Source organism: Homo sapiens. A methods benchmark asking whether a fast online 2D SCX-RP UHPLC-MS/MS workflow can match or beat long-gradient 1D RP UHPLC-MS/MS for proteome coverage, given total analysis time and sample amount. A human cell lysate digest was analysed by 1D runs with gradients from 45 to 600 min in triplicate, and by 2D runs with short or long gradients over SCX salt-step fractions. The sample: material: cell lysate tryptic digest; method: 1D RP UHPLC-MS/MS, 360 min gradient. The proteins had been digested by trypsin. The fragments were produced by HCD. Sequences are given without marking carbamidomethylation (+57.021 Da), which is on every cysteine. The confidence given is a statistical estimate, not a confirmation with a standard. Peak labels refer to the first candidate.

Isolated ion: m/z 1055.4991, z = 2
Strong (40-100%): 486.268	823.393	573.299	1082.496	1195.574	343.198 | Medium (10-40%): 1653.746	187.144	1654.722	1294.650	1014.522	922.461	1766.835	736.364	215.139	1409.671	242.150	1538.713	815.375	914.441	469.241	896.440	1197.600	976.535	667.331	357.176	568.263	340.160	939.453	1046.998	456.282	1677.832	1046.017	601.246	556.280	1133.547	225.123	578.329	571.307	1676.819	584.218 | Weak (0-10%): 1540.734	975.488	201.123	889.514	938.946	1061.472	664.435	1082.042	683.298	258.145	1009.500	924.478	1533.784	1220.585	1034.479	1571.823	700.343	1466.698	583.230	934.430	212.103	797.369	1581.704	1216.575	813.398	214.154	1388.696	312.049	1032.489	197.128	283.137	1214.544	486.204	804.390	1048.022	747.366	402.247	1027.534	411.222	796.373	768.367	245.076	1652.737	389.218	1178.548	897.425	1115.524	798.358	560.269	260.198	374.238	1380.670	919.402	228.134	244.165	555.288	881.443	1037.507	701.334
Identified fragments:
- 389.218: y3
- 486.268: y4
- 573.299: y5
- 736.364: y6
- 823.393: y7
- 922.461: y8
- 1082.496: y9
- 1195.574: y10
- 1294.650: y11
- 1409.671: y12
- 1538.713: y13
- 1653.746: y14
- 1766.835: y15
- 215.139: b2
- 343.198: b3
- 456.282: b4
- 571.307: b5
- 700.343: b6
- 815.375: b7
- 914.441: b8
- 1027.534: b9
- 258.145: y2-NH3
- 469.241: y4-NH3
- 555.288: y5-H2O
- 556.280: y5-NH3
- 1178.548: y10-NH3
- 938.946: y16-H2O²⁺
- 197.128: b2-H2O
- 797.369: b7-H2O
- 798.358: b7-NH3
- 896.440: b8-H2O
- 897.425: b8-NH3
- 187.144: a2
- 1046.017: parent-H2O²⁺
- 212.103: int. PN
- 214.154: int. LQ-CO
- 242.150: int. LQ
- 245.076: int. DE
- 340.160: int. PNQ
- 357.176: int. QLD
- 939.453: y16-H2O²⁺ 13C
Peptide matches: {"TLQLDEDVLCVSYSPNQK selected as M+1": 0.90}
Cleavages seen: 14 of 17
Protein match: WD repeat-containing protein 3 (WDR3, Q9UNX4)
Taxon: Homo sapiens
Residues whose order the peaks leave open: T1-L2, N16-K18